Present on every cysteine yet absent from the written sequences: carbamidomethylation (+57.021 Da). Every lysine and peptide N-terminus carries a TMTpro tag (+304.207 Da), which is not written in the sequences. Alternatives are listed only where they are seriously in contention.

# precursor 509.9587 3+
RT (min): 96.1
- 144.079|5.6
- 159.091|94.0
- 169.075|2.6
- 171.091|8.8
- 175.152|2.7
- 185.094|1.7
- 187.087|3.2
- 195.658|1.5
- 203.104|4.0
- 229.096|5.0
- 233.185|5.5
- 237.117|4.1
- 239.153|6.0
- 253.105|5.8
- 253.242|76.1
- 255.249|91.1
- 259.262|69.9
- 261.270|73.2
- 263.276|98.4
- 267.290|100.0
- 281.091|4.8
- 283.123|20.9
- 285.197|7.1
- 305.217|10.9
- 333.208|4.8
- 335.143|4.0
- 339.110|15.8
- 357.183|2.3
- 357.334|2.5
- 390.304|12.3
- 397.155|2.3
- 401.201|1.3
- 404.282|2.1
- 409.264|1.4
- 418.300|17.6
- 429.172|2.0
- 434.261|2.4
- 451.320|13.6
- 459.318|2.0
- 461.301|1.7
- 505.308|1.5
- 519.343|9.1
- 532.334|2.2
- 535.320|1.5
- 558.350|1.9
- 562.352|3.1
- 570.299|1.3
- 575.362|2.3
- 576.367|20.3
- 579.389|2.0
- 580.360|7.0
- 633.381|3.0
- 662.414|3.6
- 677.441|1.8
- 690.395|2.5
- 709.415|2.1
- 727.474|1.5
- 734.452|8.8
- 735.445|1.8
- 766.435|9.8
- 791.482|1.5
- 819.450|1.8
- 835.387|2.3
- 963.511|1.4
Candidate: ITGWGEEK
Est. probability: 99%
Elemental formula: C57[13C]14H112N12[15N]4O20; Calculated monoisotopic mass: 1526.8590 Da; Mass error: -3.1 ppm; Matched intensity: 23%; Bond coverage: 7 of 7; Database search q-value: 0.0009; Species: Cricetulus griseus; Precursor neutral mass: 1526.854 Da; Residues the ladder does not order: none
Ions assigned:
y_1: 451.320
y_2: 580.360
y_3: 709.415
y_4: 766.435
b_1: 418.300
b_2: 519.343
b_3: 576.367
y_2-H2O: 562.352
b_3-H2O: 558.350
a_1: 390.304
Imm-W: 159.091
intact tag: 305.217

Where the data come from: Organism of origin: Cricetulus griseus. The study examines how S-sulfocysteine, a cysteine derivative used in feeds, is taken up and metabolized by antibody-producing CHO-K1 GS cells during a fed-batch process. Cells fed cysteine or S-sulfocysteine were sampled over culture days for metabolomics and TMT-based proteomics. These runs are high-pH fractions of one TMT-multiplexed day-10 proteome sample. Sample conditions: run type: fraction series; strain: CHO-K1 GS; material: cells; extract: tryptic peptides, high pH reversed-phase fraction; fraction: fraction 3. Cleaved with trypsin. Instrument: timsTOF Pro.